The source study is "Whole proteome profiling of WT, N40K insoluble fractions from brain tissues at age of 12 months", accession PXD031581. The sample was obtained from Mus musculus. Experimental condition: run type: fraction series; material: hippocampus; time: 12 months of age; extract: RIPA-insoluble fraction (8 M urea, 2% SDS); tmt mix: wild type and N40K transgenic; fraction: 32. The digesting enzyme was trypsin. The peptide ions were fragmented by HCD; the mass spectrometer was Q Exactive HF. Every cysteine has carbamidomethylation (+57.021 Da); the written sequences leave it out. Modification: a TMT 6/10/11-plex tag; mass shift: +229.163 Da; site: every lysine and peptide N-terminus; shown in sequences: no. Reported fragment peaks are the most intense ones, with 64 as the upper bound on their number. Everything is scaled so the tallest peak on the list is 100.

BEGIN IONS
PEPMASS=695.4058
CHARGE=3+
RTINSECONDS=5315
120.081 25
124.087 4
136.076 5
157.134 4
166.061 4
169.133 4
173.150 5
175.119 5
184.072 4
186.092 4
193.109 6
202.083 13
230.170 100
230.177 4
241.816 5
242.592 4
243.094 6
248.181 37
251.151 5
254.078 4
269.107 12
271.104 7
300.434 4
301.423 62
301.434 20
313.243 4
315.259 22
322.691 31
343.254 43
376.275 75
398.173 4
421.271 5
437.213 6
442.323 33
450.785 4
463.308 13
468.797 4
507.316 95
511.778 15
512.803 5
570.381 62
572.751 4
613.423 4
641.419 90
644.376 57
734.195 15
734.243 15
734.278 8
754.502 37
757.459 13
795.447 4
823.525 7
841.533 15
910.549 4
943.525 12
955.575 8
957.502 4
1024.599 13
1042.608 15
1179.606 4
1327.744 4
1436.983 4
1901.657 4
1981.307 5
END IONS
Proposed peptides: {"IVQALSNSVGEIHMK": "99%"}
Chemical formula: C86[13C]8H160N22[15N]2O26S
Bond coverage: 13 of 14
Protein match: Amyloid-beta A4 precursor protein-binding family A member 2 (Apba2, P98084)
Protein positions: 717-731
Assigned peaks: 376.275 is y1+, 507.316 is y2+, 644.376 is y3+, 322.691 is y3++, 757.459 is y4+, 943.525 is y6+, 343.254 is b1+, 442.323 is b2+, 570.381 is b3+, 641.419 is b4+, 754.502 is b5+, 841.533 is b6+, 955.575 is b7+, 1042.608 is b8+, 1327.744 is b11+, 823.525 is b6-H2O+, 1024.599 is b8-H2O+, 315.259 is a1+, 613.423 is a4+, 184.072 is SN-H2O internal, 202.083 is SN internal, 251.151 is IH internal, 269.107 is HM internal, 437.213 is GEIH internal, 230.170 is intact tag